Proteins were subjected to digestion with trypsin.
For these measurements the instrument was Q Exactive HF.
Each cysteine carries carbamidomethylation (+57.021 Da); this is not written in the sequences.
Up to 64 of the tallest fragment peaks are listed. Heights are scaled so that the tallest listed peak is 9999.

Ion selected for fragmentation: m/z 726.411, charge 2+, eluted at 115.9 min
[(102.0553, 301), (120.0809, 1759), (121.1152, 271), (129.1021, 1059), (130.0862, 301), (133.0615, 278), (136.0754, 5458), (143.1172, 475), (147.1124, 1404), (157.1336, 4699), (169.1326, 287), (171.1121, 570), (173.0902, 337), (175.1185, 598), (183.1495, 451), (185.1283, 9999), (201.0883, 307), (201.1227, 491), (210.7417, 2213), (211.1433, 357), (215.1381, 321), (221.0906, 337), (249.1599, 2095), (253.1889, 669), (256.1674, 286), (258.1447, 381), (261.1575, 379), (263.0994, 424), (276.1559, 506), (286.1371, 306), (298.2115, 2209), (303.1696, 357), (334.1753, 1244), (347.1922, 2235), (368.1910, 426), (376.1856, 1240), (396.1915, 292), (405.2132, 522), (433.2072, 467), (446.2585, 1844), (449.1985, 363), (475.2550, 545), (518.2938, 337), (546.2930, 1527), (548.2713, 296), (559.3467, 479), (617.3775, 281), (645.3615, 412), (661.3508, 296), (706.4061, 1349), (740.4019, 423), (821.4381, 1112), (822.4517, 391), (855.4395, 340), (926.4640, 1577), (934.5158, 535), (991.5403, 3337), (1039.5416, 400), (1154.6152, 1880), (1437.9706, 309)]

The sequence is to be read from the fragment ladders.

With a charge of 2+, the precursor at m/z 726.411 amounts to 1450.807 Da as a neutral molecule.

y series (read from the C-terminus; start 19.018, water plus a proton):
y1 147.1124: +128.0946 = K
y2 276.1559: +129.0435 = E
y3 347.1922: +71.0363 = A
y4 446.2585: +99.0663 = V
y5 559.3467: +113.0882 = L/I
y6 706.4061: +147.0594 = F
y7 821.4381: +115.0320 = D
y8 934.5158: +113.0777 = L/I
y9 991.5403: +57.0245 = G
y10 1154.6152: +163.0749 = Y
Gap from the last y ion to MH+: 297.20 = an unread stretch

The b ladder begins at 1.007 (a proton) and is read from the N-terminus:
b2 185.1283: +184.1210 = a gap that may be A + L/I (this step gives no order)
b3 298.2115: +113.0832 = L/I
b5 518.2938: +220.0823 = a gap that may be G + Y (this step gives no order)

What the steps support is [gap 184.1210]LYGLDFLVAEK; they leave the rest open. L is written for L/I.

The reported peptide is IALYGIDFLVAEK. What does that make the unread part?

184.1210: IA, 184.121 by calculation
The peptide's calculated mass is 1450.807 Da.

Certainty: very strong
Ions assigned:
102.0553: immonium E
120.0809: immonium F
129.1021: y1-H2O+
130.0862: y1-NH3+
136.0754: immonium Y
143.1172: internal GI-CO
147.1124: y1+
157.1336: a2+
171.1121: internal GI
173.0902: internal AE-CO
185.1283: b2+
201.0883: internal AE
221.0906: internal YG
258.1447: y2-H2O+
261.1575: internal FL
263.0994: internal DF
276.1559: y2+
286.1371: internal GID
298.2115: b3+
334.1753: internal LYG
347.1922: y3+
376.1856: internal IDF
405.2132: internal ALYG
433.2072: internal GIDF
446.2585: y4+
449.1985: internal YGID
475.2550: internal DFLV
518.2938: b5+
559.3467: y5+
661.3508: y12-NH3++
706.4061: y6+
821.4381: y7+
822.4517: y7+ M+1
934.5158: y8+
991.5403: y9+
1154.6152: y10+